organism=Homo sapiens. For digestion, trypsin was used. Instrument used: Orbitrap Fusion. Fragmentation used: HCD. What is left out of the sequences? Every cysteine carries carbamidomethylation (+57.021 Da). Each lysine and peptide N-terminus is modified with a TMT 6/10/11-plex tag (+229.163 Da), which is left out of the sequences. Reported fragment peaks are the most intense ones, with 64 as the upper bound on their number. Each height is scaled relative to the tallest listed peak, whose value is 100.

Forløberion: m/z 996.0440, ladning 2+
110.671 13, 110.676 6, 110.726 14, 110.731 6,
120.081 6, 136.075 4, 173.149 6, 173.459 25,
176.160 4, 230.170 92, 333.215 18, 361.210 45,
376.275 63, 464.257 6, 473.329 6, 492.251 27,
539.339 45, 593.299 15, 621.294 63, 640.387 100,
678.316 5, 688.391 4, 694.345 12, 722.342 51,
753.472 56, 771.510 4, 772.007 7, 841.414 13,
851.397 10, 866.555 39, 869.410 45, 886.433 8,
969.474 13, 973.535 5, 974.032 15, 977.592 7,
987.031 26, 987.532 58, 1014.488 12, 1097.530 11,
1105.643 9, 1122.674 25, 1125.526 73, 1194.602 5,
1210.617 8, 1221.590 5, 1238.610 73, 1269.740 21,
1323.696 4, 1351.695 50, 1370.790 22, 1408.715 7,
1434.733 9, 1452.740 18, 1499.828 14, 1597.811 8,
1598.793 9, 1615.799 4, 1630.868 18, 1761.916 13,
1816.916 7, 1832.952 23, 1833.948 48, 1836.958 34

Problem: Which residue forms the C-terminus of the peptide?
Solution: Lysine [K].

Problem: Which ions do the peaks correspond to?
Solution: [(640.387, "y3"), (230.170, "intact tag"), (1238.610, "b8"), (1125.526, "b7"), (621.294, "b3"), (376.275, "y1"), (987.532, "precursor-NH3²⁺"), (753.472, "y4"), (722.342, "b4"), (1351.695, "b9"), (539.339, "y2"), (361.210, "b1"), (869.410, "b5"), (866.555, "y5"), (492.251, "b2"), (987.031, "precursor-H2O²⁺"), (1122.674, "y7"), (1370.790, "y9"), (1269.740, "y8"), (1630.868, "y11"), (333.215, "a1"), (1452.740, "b10"), (593.299, "a3"), (1499.828, "y10"), (841.414, "a5"), (694.345, "a4"), (1097.530, "a7"), (851.397, "b5-H2O"), (1434.733, "b10-H2O"), (1598.793, "b11-NH3"), (1105.643, "y7-NH3"), (1210.617, "a8"), (977.592, "y6-NH3"), (120.081, "imm(F)"), (464.257, "a2"), (1221.590, "b8-NH3"), (1615.799, "b11"), (136.075, "imm(Y)"), (1323.696, "a9")]

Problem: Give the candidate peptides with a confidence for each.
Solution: MMETFQQLITYK - 99%

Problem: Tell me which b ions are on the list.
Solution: b1, b2, b3, b4, b5, b7, b8, b9, b10 and b11.

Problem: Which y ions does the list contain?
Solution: y1, y2, y3, y4, y5, y7, y8, y9, y10 and y11.